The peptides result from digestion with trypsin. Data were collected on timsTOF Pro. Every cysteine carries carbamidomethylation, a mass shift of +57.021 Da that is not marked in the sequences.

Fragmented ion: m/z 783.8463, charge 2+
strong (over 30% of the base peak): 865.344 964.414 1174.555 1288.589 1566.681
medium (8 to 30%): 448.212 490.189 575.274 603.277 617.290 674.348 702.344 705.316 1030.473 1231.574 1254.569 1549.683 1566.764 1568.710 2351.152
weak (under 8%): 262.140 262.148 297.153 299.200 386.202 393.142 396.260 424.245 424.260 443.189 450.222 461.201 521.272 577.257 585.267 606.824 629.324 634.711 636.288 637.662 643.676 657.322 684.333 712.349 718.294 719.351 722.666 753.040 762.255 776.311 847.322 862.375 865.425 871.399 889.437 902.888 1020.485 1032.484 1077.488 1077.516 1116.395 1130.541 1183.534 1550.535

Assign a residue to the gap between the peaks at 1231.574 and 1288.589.
The gap equals 57.015 and corresponds to glycine (G), which has a residue mass of 57.021.

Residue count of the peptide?
It contains 14 residues.

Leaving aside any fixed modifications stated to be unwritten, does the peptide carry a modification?
None to report.

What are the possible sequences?
DYGGPLVCQEGESR
Conf.: 99%

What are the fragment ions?
* 262.148 = y2
* 393.142 = b4
* 448.212 = y4
* 490.189 = b5
* 577.257 = y5
* 585.267 = b6-H2O
* 603.277 = b6
* 636.288 = y12-NH3²⁺
* 674.348 = a7
* 684.333 = b7-H2O
* 702.344 = b7
* 705.316 = y6
* 862.375 = b8
* 865.344 = y7
* 964.414 = y8
* 1077.488 = y9
* 1174.555 = y10
* 1231.574 = y11
* 1288.589 = y12
* 1566.681 = precursor

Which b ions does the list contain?
b4, b5, b6, b7 and b8.

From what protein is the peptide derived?
Hepatocyte growth factor (hgfb, A0A8C7VEH1, Oncorhynchus mykiss), residues 656 to 669; the same sequence is also encoded elsewhere (other genes: 7).

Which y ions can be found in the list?
y2, y4, y5, y6, y7, y8, y9, y10, y11 and y12.